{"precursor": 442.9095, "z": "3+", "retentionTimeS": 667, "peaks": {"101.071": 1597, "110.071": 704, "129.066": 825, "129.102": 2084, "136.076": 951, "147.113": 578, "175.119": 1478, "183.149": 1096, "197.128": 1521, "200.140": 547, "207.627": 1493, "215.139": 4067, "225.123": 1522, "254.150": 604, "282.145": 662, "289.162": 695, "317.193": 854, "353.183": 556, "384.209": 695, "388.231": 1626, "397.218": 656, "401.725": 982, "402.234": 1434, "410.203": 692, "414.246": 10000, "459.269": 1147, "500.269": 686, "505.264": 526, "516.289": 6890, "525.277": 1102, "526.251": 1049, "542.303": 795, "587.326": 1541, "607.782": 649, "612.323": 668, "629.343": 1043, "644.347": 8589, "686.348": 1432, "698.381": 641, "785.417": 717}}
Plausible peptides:
  PLKSGAGSSQPAAR (0.90)
Elemental formula: C55H95N19O19; Share of listed intensity explained: 34%; Bonds covered: 5 of 13; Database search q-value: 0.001; Specificity: one end was not made by the enzyme
Explained peaks: 414.246 = y4; 101.071 = imm Q; 207.627 = y4^2; 175.119 = y1; 525.277 = y5-17; 183.149 = a2; 629.343 = y6; 317.193 = y3; 542.303 = y5; 785.417 = b9; 384.209 = b9-18^2; 397.218 = y4-17; 698.381 = b8

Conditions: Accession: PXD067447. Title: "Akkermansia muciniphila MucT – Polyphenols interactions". Sample organism: Akkermansia muciniphila ATCC BAA-835. Conditions of this sample: strain: MucT (ATCC BAA-835); material: cells; medium: basal medium; treatment: vehicle control; time: 12 h. Proteins were digested with trypsin. MS2 spectra: HCD, acquired on Orbitrap Exploris 480.